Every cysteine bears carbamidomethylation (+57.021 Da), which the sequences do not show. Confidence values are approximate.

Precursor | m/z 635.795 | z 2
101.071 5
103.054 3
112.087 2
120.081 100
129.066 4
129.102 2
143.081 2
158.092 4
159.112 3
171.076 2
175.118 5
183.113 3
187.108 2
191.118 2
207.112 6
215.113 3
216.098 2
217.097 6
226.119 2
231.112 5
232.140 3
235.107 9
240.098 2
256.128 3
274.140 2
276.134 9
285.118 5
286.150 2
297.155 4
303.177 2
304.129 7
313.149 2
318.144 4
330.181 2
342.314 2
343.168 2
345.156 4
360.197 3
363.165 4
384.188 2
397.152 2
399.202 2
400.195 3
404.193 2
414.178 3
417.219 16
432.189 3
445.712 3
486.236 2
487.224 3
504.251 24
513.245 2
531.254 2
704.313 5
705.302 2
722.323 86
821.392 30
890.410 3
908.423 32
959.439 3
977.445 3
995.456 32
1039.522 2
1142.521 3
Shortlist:
1. GAFSSVSMSGGAGR (prob. 99%)
Chemical formula: C51H83N17O19S
Organism: Homo sapiens
Observed mass: 1269.575 Da
Order taken from the database: G1-A2, S7-M8
Ion assignments:
101.071 5 a2
103.054 3 ?
112.087 2 imm R-NH3
120.081 100 imm F
129.066 4 b2
129.102 2 ?
143.081 2 ?
158.092 4 y1-NH3
159.112 3 int SV-CO
171.076 2 ?
175.118 5 y1
183.113 3 ?
187.108 2 int SV
191.118 2 ?
207.112 6 int FS-CO
215.113 3 y2-NH3
216.098 2 ?
217.097 6 int FS-H2O
226.119 2 ?
231.112 5 ?
232.140 3 y2
235.107 9 int FS
240.098 2 ?
256.128 3 int SSV-H2O
274.140 2 int SSV
276.134 9 b3
285.118 5 ?
286.150 2 y3-NH3
297.155 4 ?
303.177 2 y3
304.129 7 ?
313.149 2 ?
318.144 4 ?
330.181 2 ?
342.314 2 ?
343.168 2 y4-NH3
345.156 4 b4-H2O
360.197 3 y4
363.165 4 b4
384.188 2 ?
397.152 2 ?
399.202 2 ?
400.195 3 y5-NH3
404.193 2 ?
414.178 3 ?
417.219 16 y5
432.189 3 b5-H2O
445.712 3 y10-H2O 2+
486.236 2 y6-H2O
487.224 3 y6-NH3
504.251 24 y6
513.245 2 ?
531.254 2 b6-H2O
704.313 5 y8-H2O
705.302 2 y8-NH3
722.323 86 y8
821.392 30 y9
890.410 3 y10-H2O
908.423 32 y10
959.439 3 ?
977.445 3 y11-H2O
995.456 32 y11
1039.522 2 ?
1142.521 3 y12

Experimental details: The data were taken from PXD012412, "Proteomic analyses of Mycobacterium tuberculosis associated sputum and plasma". The study covers Mycobacterium tuberculosis and Homo sapiens. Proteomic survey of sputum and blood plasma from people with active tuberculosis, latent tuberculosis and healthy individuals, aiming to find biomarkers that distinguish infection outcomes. The sample: extract: FASP tryptic digest. enzyme=trypsin. Spectra from Q Exactive, fragmentation method HCD.